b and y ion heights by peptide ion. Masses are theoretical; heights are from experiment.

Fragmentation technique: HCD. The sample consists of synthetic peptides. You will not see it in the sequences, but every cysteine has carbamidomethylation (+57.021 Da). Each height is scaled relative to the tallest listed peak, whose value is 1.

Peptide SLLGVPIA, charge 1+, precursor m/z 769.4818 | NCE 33
201.123 / 0.13 b_2
203.139 / 0.05 y_2
300.192 / 1.00 y_3
314.207 / 0.11 b_3
371.229 / 0.41 b_4
470.297 / 0.09 b_5

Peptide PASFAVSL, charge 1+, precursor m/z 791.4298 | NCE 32
169.097 / 0.22 b_2
219.134 / 0.06 y_2
256.129 / 0.49 b_3
403.198 / 0.32 b_4
474.235 / 1.00 b_5
573.303 / 0.25 b_6
660.335 / 0.06 b_7

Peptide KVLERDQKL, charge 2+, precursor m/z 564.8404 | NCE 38
228.171 / 0.05 b_2
260.197 / 0.08 y_2
371.216 / 0.09 b_6²⁺
388.255 / 0.09 y_3
499.293 / 0.07 b_8²⁺
659.383 / 0.08 y_5
741.425 / 0.24 b_6
788.426 / 0.26 y_6
869.484 / 0.34 b_7
901.510 / 1.00 y_7
1000.579 / 0.56 y_8

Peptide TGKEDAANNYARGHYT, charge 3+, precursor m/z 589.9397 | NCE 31
120.066 / 0.12 y_1
159.076 / 0.09 b_2
283.129 / 0.37 y_2
287.171 / 0.10 b_3
337.161 / 0.02 b_7²⁺
394.183 / 0.04 b_8²⁺
416.214 / 0.20 b_4
420.188 / 0.04 y_3
434.209 / 0.05 y_7²⁺
451.204 / 0.04 b_9²⁺
477.209 / 0.04 y_4
491.230 / 0.06 y_8²⁺
531.241 / 0.18 b_5
532.736 / 0.02 b_10²⁺
548.252 / 0.10 y_9²⁺
583.771 / 0.10 y_10²⁺
602.278 / 0.08 b_6
619.289 / 0.15 y_11²⁺
633.310 / 0.06 y_5
646.305 / 0.04 b_12²⁺
673.315 / 0.11 b_7
674.816 / 0.10 b_13²⁺
676.803 / 0.22 y_12²⁺
704.347 / 0.24 y_6
741.324 / 0.49 y_13²⁺
743.345 / 1.00 b_14²⁺
787.358 / 0.06 b_8
805.371 / 0.09 y_14²⁺
833.882 / 0.09 y_15²⁺
867.411 / 0.10 y_7
901.401 / 0.06 b_9
981.454 / 0.08 y_8
1095.497 / 0.06 y_9

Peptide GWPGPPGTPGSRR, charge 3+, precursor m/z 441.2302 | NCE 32
175.119 / 0.17 y_1
244.108 / 0.21 b_2
286.667 / 0.06 y_5²⁺
365.701 / 0.06 y_7²⁺
414.228 / 0.73 y_8²⁺
462.754 / 0.55 y_9²⁺
491.265 / 1.00 y_10²⁺
539.791 / 0.97 y_11²⁺
572.326 / 0.11 y_5
730.395 / 0.02 y_7
827.448 / 0.13 y_8

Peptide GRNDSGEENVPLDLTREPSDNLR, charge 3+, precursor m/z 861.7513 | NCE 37
175.119 / 0.46 y_1
214.130 / 0.09 b_2
288.203 / 0.06 y_2
328.173 / 0.05 b_3
351.182 / 0.02 y_6²⁺
402.246 / 0.79 y_3
423.173 / 0.04 b_8²⁺
443.200 / 0.45 b_4
480.194 / 0.07 b_9²⁺
493.754 / 0.03 y_8²⁺
517.273 / 0.03 y_4
529.729 / 0.04 b_10²⁺
530.232 / 0.07 b_5
544.278 / 0.05 y_9²⁺
587.253 / 0.05 b_6
600.820 / 1.00 y_10²⁺
604.305 / 0.02 y_5
658.334 / 0.05 y_11²⁺
701.358 / 0.46 y_6
714.876 / 0.02 y_12²⁺
716.296 / 0.21 b_7
763.402 / 0.36 y_13²⁺
812.936 / 0.09 y_14²⁺
830.400 / 0.14 y_7
845.338 / 0.28 b_8
869.958 / 0.11 y_15²⁺
877.427 / 0.06 b_16²⁺
934.479 / 0.10 y_16²⁺
941.948 / 0.07 b_17²⁺
959.381 / 0.47 b_9
999.000 / 0.04 y_17²⁺
1027.511 / 0.15 y_18²⁺
1033.990 / 0.02 b_19²⁺
1058.450 / 0.22 b_10
1071.027 / 0.25 y_19²⁺
1091.504 / 0.34 b_20²⁺
1128.541 / 0.05 y_20²⁺
1148.525 / 0.07 b_21²⁺
1185.562 / 0.08 y_21²⁺
1200.633 / 0.02 y_10
1268.587 / 0.02 b_12
1315.660 / 0.02 y_11
1383.614 / 0.28 b_13

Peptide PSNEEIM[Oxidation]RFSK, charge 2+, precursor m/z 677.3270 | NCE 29
147.113 / 0.41 y_1
185.092 / 0.63 b_2
234.145 / 0.21 y_2
299.135 / 0.23 b_3
381.213 / 0.21 y_3
428.178 / 0.47 b_4
537.314 / 0.19 y_4
557.220 / 0.26 b_5
585.285 / 0.80 y_9²⁺
604.274 / 0.19 b_10²⁺
628.801 / 1.00 y_10²⁺
670.304 / 0.16 b_6
797.434 / 0.28 y_6
926.476 / 0.27 y_7
1055.519 / 0.25 y_8
1169.562 / 0.45 y_9
1207.541 / 0.21 b_10
1256.594 / 0.46 y_10

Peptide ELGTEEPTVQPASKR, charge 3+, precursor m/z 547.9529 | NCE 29
175.119 / 0.09 y_1
243.134 / 0.06 b_2
279.672 / 0.13 y_5²⁺
390.246 / 0.03 y_3
393.235 / 0.02 y_7²⁺
401.203 / 0.02 b_4
443.759 / 0.04 y_8²⁺
492.285 / 1.00 y_9²⁺
556.807 / 0.21 y_10²⁺
558.336 / 0.78 y_5
621.328 / 0.35 y_11²⁺
671.852 / 0.10 y_12²⁺
686.394 / 0.23 y_6
700.362 / 0.50 y_13²⁺
756.341 / 0.03 b_7
785.463 / 0.06 y_7
857.389 / 0.03 b_8
886.510 / 0.04 y_8
956.457 / 0.02 b_9
983.563 / 0.19 y_9

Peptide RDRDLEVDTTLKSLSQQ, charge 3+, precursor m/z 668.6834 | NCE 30
147.076 / 0.70 y_1
272.135 / 0.55 b_2
275.135 / 0.20 y_2
362.167 / 0.20 y_3
393.199 / 0.15 b_6²⁺
442.733 / 0.10 b_7²⁺
500.246 / 1.00 b_8²⁺
550.770 / 0.10 b_9²⁺
562.283 / 0.05 y_5
601.294 / 0.25 b_10²⁺
657.836 / 0.75 b_11²⁺
690.378 / 0.10 y_6
721.884 / 0.55 b_12²⁺
765.400 / 0.15 b_13²⁺
821.942 / 0.35 b_14²⁺
865.458 / 0.30 b_15²⁺
929.487 / 0.35 b_16²⁺
999.485 / 0.05 b_8
1005.557 / 0.10 y_9

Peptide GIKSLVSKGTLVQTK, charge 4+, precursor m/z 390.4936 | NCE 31
147.113 / 1.00 y_1
171.113 / 0.17 b_2
238.147 / 0.09 y_4²⁺
248.160 / 0.82 y_2
299.208 / 0.15 b_3
376.219 / 0.68 y_3
386.240 / 0.40 b_4
437.771 / 0.20 y_8²⁺
475.287 / 0.71 y_4
481.287 / 0.48 y_9²⁺
486.298 / 0.25 b_10²⁺
499.324 / 0.42 b_5
530.822 / 0.35 y_10²⁺
542.840 / 0.28 b_11²⁺
587.364 / 0.15 y_11²⁺
588.372 / 0.20 y_5
598.392 / 0.31 b_6
630.880 / 0.58 y_12²⁺
685.424 / 0.15 b_7
689.419 / 0.15 y_6
746.441 / 0.82 y_7
874.536 / 0.09 y_8
961.568 / 0.18 y_9
971.588 / 0.12 b_10

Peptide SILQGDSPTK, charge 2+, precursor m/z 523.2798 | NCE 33
147.113 / 0.12 y_1
201.123 / 0.81 b_2
248.160 / 0.05 y_2
314.207 / 0.11 b_3
345.213 / 0.48 y_3
366.680 / 0.06 y_7²⁺
423.222 / 0.17 y_8²⁺
432.245 / 0.47 y_4
547.272 / 0.06 y_5
604.294 / 1.00 y_6
732.352 / 0.46 y_7
845.436 / 0.85 y_8

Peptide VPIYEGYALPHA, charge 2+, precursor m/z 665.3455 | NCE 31
197.128 / 0.41 b_2
227.114 / 0.18 y_2
310.213 / 0.15 b_3
324.167 / 1.00 y_3
437.251 / 0.09 y_4
473.276 / 0.10 b_4
508.288 / 0.10 y_5
602.318 / 0.06 b_5
615.811 / 0.61 y_11²⁺
620.822 / 0.04 b_11²⁺
671.351 / 0.05 y_6
728.373 / 0.27 y_7
822.403 / 0.03 b_7
857.415 / 0.22 y_8
893.440 / 0.09 b_8
1006.524 / 0.07 b_9
1020.479 / 0.55 y_9
1133.563 / 0.23 y_10
1230.615 / 0.05 y_11